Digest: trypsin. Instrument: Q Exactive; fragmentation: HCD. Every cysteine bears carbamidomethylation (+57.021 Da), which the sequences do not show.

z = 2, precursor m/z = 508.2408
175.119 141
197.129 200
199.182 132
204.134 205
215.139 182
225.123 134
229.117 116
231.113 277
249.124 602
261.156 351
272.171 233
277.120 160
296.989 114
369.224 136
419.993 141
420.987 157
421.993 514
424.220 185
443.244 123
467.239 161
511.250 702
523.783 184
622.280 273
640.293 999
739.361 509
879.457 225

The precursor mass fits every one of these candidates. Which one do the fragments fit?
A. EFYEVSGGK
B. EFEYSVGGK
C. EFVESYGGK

Candidate C. The b and y ion matches total 4 for A, 4 for B and 7 for C.

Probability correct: 0.99
Assignments:
mz,ion
204.134,y2
229.117,int VE
249.124,a2
261.156,y3
277.120,b2
424.220,y4
511.250,y5
622.280,y6-H2O
640.293,y6
739.361,y7